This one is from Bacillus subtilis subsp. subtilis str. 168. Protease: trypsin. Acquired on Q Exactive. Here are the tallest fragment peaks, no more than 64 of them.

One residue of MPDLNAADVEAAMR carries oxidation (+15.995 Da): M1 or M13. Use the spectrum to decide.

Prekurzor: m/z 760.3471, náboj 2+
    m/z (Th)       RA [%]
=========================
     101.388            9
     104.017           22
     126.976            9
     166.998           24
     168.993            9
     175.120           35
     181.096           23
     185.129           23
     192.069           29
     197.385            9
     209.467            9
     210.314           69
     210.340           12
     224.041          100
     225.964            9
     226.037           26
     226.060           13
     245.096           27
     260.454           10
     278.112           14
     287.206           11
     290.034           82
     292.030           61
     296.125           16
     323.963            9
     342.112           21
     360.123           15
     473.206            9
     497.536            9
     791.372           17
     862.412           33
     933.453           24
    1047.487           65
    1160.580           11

There is a fit between b2 at 245.096, y8 at 862.412 and y10 at 1047.487 and M1, and none between b2 at 245.096, y8 at 862.412 and y10 at 1047.487 and M13. The site is M1, and the peptide is written M(ox)PDLNAADVEAAMR.

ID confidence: high
Labelled peaks:
y1 175.120
b2-CH4SO 181.096
b2 245.096
b3-CH4SO 296.125
b3-H2O 342.112
b3 360.123
b4 473.206
y7 791.372
y8 862.412
y9 933.453
y10 1047.487
y11 1160.580